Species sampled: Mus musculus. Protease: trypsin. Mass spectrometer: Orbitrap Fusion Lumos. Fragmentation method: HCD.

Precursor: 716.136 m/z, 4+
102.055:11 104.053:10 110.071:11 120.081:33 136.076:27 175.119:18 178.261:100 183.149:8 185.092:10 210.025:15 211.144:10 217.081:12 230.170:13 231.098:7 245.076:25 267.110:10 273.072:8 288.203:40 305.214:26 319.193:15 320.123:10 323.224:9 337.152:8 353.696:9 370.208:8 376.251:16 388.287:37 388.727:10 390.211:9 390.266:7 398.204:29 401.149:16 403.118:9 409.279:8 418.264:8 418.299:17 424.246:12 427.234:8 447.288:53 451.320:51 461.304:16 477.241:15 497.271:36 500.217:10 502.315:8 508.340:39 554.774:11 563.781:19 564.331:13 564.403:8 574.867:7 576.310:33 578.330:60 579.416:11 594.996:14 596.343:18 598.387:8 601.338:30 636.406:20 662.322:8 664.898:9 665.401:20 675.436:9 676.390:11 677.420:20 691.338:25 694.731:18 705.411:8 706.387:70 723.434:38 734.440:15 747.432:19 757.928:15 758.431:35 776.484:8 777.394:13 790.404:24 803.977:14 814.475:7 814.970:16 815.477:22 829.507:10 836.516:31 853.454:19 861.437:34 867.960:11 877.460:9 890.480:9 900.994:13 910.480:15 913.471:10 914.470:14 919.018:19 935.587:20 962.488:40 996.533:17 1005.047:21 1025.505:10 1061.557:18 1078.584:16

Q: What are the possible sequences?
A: [TMTpro]-AAMQFGDTEIK[TMTpro]VTAVDVSTNR (secure)

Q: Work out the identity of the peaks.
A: 175.119 y1; 390.211 y3; 477.241 y4; 576.310 y5; 691.338 y6; 790.404 y7; 861.437 y8; 962.488 y9; 1061.557 y10; 747.432 y11 2+; 803.977 y12 2+; 919.018 y14 2+; 1005.047 y16 2+; 1078.584 y17 2+; 376.251 b1; 447.288 b2; 578.330 b3; 706.387 b4; 853.454 b5; 910.480 b6; 1025.505 b7; 900.994 b11 2+; 996.533 y16-NH3 2+; 320.123 FGD internal; 675.436 EIK[TMTpro] internal; 776.484 TEIK[TMTpro] internal; 102.055 imm(E); 104.053 imm(M); 120.081 imm(F); 305.214 intact tag

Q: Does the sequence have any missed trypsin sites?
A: n = 1; after K11.

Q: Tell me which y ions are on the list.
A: y1, y3, y4, y5, y6, y7, y8, y9, y10, y11, y12, y14, y16 and y17.

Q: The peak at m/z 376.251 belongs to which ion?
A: That peak, m/z 376.251, is b1: the first residue (A), charge 1+.

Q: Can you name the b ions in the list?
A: b1, b2, b3, b4, b5, b6, b7 and b11.